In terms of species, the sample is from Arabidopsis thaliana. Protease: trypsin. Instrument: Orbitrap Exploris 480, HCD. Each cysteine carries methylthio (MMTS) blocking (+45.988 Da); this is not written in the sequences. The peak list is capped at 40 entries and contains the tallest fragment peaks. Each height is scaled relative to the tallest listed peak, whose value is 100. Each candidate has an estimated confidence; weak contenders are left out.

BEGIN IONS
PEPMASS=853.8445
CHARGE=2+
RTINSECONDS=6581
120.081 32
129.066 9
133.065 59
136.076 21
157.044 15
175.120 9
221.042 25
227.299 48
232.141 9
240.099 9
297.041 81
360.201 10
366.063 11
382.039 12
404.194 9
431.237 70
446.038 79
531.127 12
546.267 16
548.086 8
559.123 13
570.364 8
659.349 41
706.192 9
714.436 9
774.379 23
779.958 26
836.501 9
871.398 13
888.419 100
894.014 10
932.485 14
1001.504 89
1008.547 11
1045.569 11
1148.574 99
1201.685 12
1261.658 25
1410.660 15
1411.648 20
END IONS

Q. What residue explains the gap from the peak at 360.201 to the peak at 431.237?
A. The match is alanine (A): gap 71.036, residue mass 71.037.

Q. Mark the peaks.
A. 175.12 is y1 +R, 232.14 is y2 +G, 360.20 is y4 +GA, 431.24 is y5 +A, 546.27 is y6 +D, 659.35 is y7 +L, 774.38 is y8 +D, 888.42 is y9 +N, 1001.50 is y10 +I, 1148.57 is y11 +F, 1261.66 is y12 +L, 1410.66 is y13 +C, 297.04 is b2 +M[Oxidation]C, 446.04 is b3 +C, 559.12 is b4 +L, 706.19 is b5 +F, 871.40 is y9-NH3, 382.04 is b3-CH4SO, 531.13 is a4, 129.07 is AG internal, 120.08 is imm F

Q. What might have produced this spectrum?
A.
1. M[Oxidation]CCLFINDLDAGAGR [confident]

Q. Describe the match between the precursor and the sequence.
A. Against the calculated m/z of 853.8450, the error is -0.6 ppm.

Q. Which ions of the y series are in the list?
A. y1, y2, y4, y5, y6, y7, y8, y9, y10, y11, y12 and y13.